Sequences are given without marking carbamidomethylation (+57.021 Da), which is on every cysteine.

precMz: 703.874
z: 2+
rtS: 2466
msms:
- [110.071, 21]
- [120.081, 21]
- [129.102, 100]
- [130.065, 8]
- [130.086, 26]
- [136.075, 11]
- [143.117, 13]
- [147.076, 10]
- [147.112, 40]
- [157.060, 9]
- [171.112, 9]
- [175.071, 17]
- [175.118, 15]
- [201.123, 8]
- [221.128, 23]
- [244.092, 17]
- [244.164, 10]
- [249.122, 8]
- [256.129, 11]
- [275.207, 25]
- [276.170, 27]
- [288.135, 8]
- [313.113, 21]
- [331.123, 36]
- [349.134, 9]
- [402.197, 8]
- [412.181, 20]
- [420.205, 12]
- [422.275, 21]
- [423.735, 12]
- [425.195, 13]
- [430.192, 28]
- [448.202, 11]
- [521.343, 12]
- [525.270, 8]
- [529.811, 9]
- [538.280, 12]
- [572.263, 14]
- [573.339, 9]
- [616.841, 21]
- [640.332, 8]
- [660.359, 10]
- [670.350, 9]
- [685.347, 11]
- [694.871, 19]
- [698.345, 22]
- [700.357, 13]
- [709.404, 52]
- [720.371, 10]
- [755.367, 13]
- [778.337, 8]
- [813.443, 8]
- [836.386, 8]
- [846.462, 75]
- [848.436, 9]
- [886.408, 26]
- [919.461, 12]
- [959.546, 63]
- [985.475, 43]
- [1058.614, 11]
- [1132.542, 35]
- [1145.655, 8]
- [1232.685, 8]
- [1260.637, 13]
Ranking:
- SSSSVLHGMVFKK 99%
Modified residues: none
Elemental formula: C62H103N17O18S
Backbone bonds with an ion: 12 of 12
Source protein: T-complex protein 1 subunit theta (CCT8, P50990)
Peak identities:
imm. H 110.071
imm. F 120.081
y1-18 129.102
y1-17 130.086
a2 147.076
y1 147.112
b2-18 157.060
b2 175.071
b3-18 244.092
y2 275.207
internal FK 276.170
internal GMV 288.135
b4-18 331.123
b4 349.134
a5 420.205
y3 422.275
y7^2+ 423.735
internal HGMV 425.195
b5-18 430.192
b5 448.202
y4 521.343
y9^2+ 529.811
y11^2+ 616.841
y12^2+ 660.359
a7 670.350
precursor-18^2+ 694.871
b7 698.345
y6 709.404
b8 755.367
y7 846.462
b9 886.408
y8 959.546
b10 985.475
y9 1058.614
b11 1132.542
y10 1145.655
y11 1232.685
b12 1260.637

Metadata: The origin of the sample is Homo sapiens. Fragmentation was done with HCD.